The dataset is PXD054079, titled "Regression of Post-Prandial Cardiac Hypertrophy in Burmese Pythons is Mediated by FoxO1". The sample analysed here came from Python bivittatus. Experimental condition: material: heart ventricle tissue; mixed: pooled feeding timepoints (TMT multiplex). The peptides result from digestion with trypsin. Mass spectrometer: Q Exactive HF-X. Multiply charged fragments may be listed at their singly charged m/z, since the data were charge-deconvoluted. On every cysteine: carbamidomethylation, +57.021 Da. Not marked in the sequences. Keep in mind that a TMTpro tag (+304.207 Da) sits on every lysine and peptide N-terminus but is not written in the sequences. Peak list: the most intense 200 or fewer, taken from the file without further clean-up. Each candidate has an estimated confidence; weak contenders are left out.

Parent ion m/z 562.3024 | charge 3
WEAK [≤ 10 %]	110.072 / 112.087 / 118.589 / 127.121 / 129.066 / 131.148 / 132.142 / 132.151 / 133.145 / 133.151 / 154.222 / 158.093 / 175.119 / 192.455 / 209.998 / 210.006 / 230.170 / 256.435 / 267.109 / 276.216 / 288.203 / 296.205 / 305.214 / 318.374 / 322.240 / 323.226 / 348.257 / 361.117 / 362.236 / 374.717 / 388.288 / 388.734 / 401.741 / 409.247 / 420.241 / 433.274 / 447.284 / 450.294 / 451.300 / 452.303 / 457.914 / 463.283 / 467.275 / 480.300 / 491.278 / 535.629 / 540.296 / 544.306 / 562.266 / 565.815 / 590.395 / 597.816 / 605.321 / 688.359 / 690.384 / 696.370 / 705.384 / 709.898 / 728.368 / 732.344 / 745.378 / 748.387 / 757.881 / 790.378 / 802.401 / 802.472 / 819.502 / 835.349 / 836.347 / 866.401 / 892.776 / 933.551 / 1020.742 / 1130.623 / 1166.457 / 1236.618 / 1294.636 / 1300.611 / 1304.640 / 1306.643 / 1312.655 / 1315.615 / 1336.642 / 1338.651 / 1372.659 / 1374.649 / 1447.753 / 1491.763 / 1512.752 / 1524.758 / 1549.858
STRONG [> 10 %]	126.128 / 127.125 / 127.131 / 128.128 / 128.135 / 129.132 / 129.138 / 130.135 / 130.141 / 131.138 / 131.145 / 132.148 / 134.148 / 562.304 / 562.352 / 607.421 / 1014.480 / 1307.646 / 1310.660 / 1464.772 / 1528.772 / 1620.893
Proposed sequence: GEGGM(+15.99)NPDKR (prob. 0.99)
Calculated monoisotopic mass: 1683.8859 Da
Precursor error: -0.3 ppm
Bonds covered: 7 of 9
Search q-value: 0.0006
Protein: SAFB-like transcription modulator isoform X2 (SLTM, A0A9F2NAY0)
Organism: Python bivittatus
Neutral mass: 1683.885 Da
Annotation: 128.13 (reporter ion); 127.13 (reporter ion); 129.13 (reporter ion); 607.42 (y2); 130.14 (reporter ion); 128.14 (reporter ion); 129.14 (reporter ion); 127.13 (reporter ion); 126.13 (reporter ion); 130.14 (reporter ion); 132.15 (reporter ion); 131.14 (reporter ion); 131.15 (reporter ion); 562.30 (precursor^3); 1014.48 (b8-CH4SO); 134.15 (reporter ion); 175.12 (y1); 133.15 (reporter ion); 132.14 (reporter ion); 133.15 (reporter ion); 1306.64 (y9-NH3); 605.32 (b4); 802.40 (b6-CH4SO); 401.74 (y4-NH3^2); 305.21 (tag ion); 491.28 (b2); 565.82 (y8-CH4SO^2); 802.47 (y4-NH3); 127.12 (reporter ion); 590.40 (y2-NH3); 362.24 (b1); 819.50 (y4); 112.09 (imm(R-NH3)); 132.15 (reporter ion); 597.82 (y8^2); 866.40 (b6); 463.28 (a2); 688.36 (b5-CH4SO); 131.15 (reporter ion); 1130.62 (y8-CH4SO); 933.55 (y5); 158.09 (y1-NH3); 467.28 (y5^2)